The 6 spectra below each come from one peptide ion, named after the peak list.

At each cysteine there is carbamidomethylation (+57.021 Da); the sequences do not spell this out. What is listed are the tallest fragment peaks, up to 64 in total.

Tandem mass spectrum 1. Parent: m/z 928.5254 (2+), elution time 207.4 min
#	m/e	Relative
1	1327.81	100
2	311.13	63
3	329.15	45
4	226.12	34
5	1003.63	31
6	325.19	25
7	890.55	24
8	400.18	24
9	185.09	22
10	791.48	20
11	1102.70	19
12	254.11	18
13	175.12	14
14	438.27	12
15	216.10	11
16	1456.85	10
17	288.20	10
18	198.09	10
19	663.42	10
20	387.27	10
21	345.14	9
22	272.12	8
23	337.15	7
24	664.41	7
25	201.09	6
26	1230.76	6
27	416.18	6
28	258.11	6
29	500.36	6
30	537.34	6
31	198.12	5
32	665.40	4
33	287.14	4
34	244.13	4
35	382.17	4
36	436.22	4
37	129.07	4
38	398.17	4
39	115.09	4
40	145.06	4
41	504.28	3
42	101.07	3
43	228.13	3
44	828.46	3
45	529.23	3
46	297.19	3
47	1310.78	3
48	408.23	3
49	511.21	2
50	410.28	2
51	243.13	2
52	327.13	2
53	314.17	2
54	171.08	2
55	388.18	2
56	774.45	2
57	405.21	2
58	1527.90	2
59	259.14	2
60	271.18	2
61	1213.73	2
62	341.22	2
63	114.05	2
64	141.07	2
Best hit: (+42.01)-AASGAEPQVLVQYLVLR (99%)
Molecular formula: C84H138N22O25; Calculated monoisotopic mass: 1855.0203 Da; Precursor error: +8.6 ppm; Observed mass: 1855.036 Da
Fragment matches:
  101.07 Q immonium
  114.05 b1
  129.07 int(GA)
  145.06 int(SG)
  175.12 y1
  185.09 b2
  198.09 int(ASG-H2O)
  198.12 int(PQ-CO)
  201.09 int(AE)
  216.10 int(ASG)
  226.12 int(PQ)
  228.13 int(QV)
  244.13 a3
  254.11 b3-H2O
  258.11 int(GAE)
  271.18 y2-NH3
  272.12 b3
  287.14 int(ASGA)
  288.20 y2
  311.13 b4-H2O
  325.19 int(PQV)
  329.15 b4
  341.22 int(QVL)
  345.14 int(SGAE)
  382.17 b5-H2O
  387.27 y3
  400.18 b5
  405.21 int(QYL)
  438.27 int(PQVL)
  500.36 y4
  504.28 int(LVQY)
  511.21 b6-H2O
  529.23 b6
  537.34 int(PQVLV)
  663.42 y5
  664.41 y11++
  774.45 y6-NH3
  791.48 y6
  890.55 y7
  1003.63 y8
  1102.70 y9
  1213.73 y10-NH3
  1230.76 y10
  1310.78 y11-NH3
  1327.81 y11
  1456.85 y12

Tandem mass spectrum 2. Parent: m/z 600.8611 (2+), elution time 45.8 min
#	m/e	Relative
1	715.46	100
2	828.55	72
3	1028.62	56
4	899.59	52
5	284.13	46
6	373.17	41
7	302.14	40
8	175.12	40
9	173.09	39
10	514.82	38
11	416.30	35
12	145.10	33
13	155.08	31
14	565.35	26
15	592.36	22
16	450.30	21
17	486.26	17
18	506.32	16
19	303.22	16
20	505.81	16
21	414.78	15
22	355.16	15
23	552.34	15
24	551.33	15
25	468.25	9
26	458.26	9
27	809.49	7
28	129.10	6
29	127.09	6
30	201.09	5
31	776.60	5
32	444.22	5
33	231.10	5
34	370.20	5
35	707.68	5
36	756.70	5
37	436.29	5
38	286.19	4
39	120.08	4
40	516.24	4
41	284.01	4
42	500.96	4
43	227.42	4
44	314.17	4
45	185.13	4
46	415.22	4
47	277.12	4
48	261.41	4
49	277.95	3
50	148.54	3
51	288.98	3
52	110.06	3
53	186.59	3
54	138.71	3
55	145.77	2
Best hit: ATEALLWLKR (99%)
Molecular formula: C56H93N15O14; Calculated monoisotopic mass: 1199.7026 Da; Precursor error: +4.2 ppm; Observed mass: 1199.708 Da
Fragment matches:
  145.10 a2
  155.08 b2-H2O
  173.09 b2
  175.12 y1
  185.13 int(AL)
  201.09 int(EA)
  231.10 int(TE)
  284.13 b3-H2O
  286.19 y2-NH3
  302.14 b3
  303.22 y2
  314.17 int(EAL)
  355.16 b4-H2O
  373.17 b4
  414.78 y6++
  415.22 int(TEAL)
  416.30 y3
  450.30 y7++
  458.26 a5
  468.25 b5-H2O
  486.26 b5
  505.81 y8-H2O++
  506.32 y8-H2O++ isotope
  514.82 y8++
  565.35 y9++
  715.46 y5
  828.55 y6
  899.59 y7
  1028.62 y8

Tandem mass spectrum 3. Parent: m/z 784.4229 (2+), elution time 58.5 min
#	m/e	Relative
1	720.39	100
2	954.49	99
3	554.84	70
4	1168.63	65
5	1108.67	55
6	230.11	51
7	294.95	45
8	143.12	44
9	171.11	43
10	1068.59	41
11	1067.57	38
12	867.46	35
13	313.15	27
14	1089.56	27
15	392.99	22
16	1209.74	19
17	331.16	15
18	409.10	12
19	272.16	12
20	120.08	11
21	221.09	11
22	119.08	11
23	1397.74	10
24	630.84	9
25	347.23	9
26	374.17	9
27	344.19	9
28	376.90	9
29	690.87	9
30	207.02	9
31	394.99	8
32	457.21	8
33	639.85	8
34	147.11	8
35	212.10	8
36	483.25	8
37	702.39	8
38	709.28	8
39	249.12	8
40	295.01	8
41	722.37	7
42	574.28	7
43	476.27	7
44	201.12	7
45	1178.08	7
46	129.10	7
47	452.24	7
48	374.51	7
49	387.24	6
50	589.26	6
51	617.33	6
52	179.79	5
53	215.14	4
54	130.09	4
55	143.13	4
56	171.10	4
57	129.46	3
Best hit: AVTQTLSFPFETVK (99%)
Molecular formula: C73H114N16O22; Calculated monoisotopic mass: 1566.8294 Da; Precursor error: +1.2 ppm; Observed mass: 1566.831 Da
Fragment matches:
  120.08 F immonium
  129.10 y1-H2O
  130.09 y1-NH3
  143.12 a2
  147.11 y1
  171.11 b2
  201.12 int(VT)
  212.10 int(TQ-H2O)
  215.14 int(TL)
  230.11 int(TQ)
  272.16 b3
  313.15 int(TQT-H2O)
  331.16 int(TQT)
  347.23 y3
  374.17 int(PFE)
  476.27 y4
  483.25 b5-H2O
  639.85 y11-H2O++
  720.39 y6
  867.46 y7
  954.49 y8
  1067.57 y9
  1068.59 y9 isotope
  1168.63 y10
  1397.74 y12

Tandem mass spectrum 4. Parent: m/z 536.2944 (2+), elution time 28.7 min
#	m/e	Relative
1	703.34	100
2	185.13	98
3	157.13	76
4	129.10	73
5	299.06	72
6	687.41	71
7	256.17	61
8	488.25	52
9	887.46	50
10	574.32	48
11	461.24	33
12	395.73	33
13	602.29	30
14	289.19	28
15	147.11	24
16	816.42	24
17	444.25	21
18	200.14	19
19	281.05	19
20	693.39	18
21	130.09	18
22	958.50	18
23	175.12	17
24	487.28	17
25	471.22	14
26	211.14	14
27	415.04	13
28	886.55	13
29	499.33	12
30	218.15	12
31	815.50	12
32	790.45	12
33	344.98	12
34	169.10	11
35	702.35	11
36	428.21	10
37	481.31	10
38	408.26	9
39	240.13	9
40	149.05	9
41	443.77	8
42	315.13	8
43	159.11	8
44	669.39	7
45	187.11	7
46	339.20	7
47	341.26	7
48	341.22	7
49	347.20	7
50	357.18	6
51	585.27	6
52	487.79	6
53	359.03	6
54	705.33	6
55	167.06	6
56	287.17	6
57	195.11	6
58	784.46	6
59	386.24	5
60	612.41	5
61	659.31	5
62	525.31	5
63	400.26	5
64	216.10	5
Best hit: IAAITNPSQ(+0.98)R (99%)
Molecular formula: C45H78N14O16; Calculated monoisotopic mass: 1070.5720 Da; Precursor error: +2.1 ppm; Observed mass: 1070.574 Da
Fragment matches:
  157.13 a2
  175.12 y1
  185.13 b2
  216.10 int(TN)
  256.17 b3
  471.22 y4-NH3
  488.25 y4
  585.27 y5-NH3
  602.29 y5
  703.34 y6
  816.42 y7
  887.46 y8
  958.50 y9

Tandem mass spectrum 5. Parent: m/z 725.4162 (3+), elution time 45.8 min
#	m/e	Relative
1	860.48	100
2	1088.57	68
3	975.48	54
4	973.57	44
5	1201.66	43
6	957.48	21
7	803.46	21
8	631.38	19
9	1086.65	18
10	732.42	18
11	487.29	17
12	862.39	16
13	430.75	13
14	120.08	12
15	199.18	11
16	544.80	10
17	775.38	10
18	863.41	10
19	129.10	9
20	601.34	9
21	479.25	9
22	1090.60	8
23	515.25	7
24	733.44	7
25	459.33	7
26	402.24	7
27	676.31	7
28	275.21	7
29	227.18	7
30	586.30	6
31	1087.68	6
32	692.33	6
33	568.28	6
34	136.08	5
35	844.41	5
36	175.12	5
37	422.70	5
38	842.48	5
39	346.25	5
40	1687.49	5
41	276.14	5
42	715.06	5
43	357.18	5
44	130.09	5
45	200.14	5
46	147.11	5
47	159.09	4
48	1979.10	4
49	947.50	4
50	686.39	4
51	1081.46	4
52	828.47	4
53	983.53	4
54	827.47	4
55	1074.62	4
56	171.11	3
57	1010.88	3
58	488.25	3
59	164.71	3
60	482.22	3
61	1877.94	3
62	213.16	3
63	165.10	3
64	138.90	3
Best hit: (-17.03)-QELQGHVSIILLGATGDLAKK (90%)
Molecular formula: C97H164N26O30; Calculated monoisotopic mass: 2173.2107 Da; Precursor error: +7.4 ppm; Observed mass: 2173.227 Da
Fragment matches:
  129.10 y1-H2O
  130.09 y1-NH3
  147.11 y1
  171.11 int(LG)
  199.18 int(II-CO)
  200.14 int(AK)
  227.18 int(II)
  275.21 y2
  346.25 y3
  402.24 y8++
  422.70 b8-H2O++
  430.75 y9++
  459.33 y4
  479.25 b9-H2O++
  482.22 b4
  487.29 y10++
  488.25 b9++
  544.80 b10++
  601.34 b11++
  631.38 y6
  676.31 b6
  686.39 b13++
  732.42 y7
  775.38 b7
  803.46 y8
  842.48 y9-H2O
  844.41 b8-H2O
  860.48 y9
  862.39 b8
  947.50 a9
  957.48 b9-H2O
  973.57 y10
  975.48 b9
  1086.65 y11
  1088.57 b10
  1201.66 b11

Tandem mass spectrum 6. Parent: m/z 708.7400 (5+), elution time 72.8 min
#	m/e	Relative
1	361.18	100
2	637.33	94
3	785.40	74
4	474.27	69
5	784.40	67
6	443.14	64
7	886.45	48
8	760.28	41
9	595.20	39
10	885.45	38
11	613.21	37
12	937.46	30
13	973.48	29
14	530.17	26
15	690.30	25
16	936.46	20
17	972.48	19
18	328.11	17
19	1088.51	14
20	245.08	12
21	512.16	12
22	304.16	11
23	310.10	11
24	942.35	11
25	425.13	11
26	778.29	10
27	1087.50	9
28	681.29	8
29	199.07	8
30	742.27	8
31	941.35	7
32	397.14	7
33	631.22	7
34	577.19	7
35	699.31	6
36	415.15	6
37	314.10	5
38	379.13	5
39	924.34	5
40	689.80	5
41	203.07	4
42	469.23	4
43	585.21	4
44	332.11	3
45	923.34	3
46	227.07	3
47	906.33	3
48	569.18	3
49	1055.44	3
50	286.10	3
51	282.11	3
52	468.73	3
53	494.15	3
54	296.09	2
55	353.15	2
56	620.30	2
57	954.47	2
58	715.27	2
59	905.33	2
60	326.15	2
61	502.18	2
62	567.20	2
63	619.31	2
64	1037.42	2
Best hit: HYTGGMKQKYTVNQCRRQSEDSTFYLGER (90%)
Molecular formula: C150H231N47O49S2; Calculated monoisotopic mass: 3538.6470 Da; Precursor error: +4.7 ppm; Observed mass: 3538.664 Da
Fragment matches:
  304.16 y2
  314.10 int(SED-H2O)
  332.11 int(SED)
  361.18 y3
  474.27 y4
  620.30 y5-NH3
  637.33 y5
  784.40 y6
  885.45 y7
  954.47 y8-H2O
  972.48 y8
  1087.50 y9

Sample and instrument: Sample origin: Homo sapiens. Precursors were fragmented using HCD.